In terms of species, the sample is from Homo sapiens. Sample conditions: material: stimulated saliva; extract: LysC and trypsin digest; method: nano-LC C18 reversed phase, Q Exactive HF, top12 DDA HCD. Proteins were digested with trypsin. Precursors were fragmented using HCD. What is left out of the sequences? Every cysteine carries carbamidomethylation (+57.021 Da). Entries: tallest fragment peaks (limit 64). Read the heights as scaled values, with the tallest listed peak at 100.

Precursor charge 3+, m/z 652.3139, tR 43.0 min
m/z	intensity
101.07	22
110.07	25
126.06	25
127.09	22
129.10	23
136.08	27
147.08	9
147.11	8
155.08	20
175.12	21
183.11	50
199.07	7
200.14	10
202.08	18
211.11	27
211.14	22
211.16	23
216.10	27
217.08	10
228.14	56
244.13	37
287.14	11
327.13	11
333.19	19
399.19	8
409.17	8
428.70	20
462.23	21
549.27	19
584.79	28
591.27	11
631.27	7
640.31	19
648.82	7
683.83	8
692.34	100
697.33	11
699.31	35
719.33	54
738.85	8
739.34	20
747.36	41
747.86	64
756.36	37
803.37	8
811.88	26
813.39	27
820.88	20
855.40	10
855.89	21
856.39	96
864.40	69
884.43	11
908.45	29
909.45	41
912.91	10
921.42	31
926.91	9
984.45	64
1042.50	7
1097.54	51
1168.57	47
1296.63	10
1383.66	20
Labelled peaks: 101.07: immonium Q; 110.07: immonium H; 175.12: y1; 199.07: int SE-H2O; 200.14: a2; 202.08: int NS; 211.11: b2-NH3; 216.10: int QS; 217.08: int SE; 228.14: b2; 287.14: y5-H2O++; 333.19: y3; 428.70: y7++; 462.23: y4; 549.27: y9++; 584.79: y10++; 591.27: y5; 640.31: y11-NH3++; 648.82: y11++; 683.83: y12-NH3++; 692.34: y12++; 719.33: y6; 747.36: b13++; 747.86: y13-NH3++; 756.36: y13++; 803.37: b14-NH3++; 811.88: b14++; 820.88: y14++; 855.40: y15-H2O++; 855.89: y15-NH3++; 856.39: y7; 864.40: y15++; 912.91: y16-NH3++; 921.42: y16++; 984.45: y8; 1097.54: y9; 1168.57: y10; 1296.63: y11; 1383.66: y12
Peptide: LNSEQSQALQHQQ(+0.98)ETGR (highly likely)
Modifications: deamidation on Q13
Molecular formula: C78H127N27O32
Theoretical neutral mass: 1953.9140 Da
Precursor error: +3.0 ppm
Intensity explained: 70%
Cleavages seen: 15 of 16
Protein: Envoplakin (EVPL, Q92817)
Organism: Homo sapiens
Neutral mass: 1953.920 Da